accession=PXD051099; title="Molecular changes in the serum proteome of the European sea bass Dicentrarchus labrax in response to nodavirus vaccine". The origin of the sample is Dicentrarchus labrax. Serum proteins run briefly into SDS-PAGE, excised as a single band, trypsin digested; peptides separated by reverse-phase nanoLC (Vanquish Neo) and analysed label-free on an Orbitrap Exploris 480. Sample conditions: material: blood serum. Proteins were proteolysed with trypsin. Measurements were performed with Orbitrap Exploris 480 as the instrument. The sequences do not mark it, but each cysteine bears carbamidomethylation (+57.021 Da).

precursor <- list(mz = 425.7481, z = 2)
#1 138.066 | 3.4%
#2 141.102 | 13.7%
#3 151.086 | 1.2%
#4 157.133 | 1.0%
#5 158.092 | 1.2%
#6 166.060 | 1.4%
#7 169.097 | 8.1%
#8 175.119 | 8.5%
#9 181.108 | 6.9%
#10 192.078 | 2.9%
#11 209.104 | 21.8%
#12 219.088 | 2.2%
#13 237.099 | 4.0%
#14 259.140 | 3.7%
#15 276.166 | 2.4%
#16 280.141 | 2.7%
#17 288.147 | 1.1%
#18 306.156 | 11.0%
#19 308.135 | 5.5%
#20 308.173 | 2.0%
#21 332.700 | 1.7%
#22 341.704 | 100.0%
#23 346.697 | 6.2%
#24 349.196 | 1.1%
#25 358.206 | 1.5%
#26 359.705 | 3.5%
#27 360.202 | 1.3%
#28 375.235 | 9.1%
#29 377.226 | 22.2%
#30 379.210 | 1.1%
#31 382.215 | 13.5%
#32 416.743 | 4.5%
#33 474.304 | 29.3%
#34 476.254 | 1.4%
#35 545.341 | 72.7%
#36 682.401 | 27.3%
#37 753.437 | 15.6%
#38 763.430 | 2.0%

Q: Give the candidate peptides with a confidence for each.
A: PAHAVVTR - very strong

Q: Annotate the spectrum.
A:
m/z 141.102: a2
m/z 151.086: b2-H2O
m/z 158.092: y1-NH3
m/z 169.097: b2
m/z 175.119: y1
m/z 181.108: internal AH-CO
m/z 209.104: internal AH
m/z 259.140: y2-NH3
m/z 276.166: y2
m/z 280.141: internal AHA
m/z 288.147: b3-H2O
m/z 306.156: b3
m/z 308.173: internal HAV
m/z 332.700: y6-H2O 2+
m/z 341.704: y6 2+
m/z 358.206: y3-NH3
m/z 375.235: y3
m/z 377.226: y7 2+
m/z 379.210: internal AHAV
m/z 416.743: p-H2O 2+
m/z 474.304: y4
m/z 545.341: y5
m/z 682.401: y6
m/z 753.437: y7

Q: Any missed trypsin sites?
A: None.

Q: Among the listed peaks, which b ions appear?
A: b2 and b3.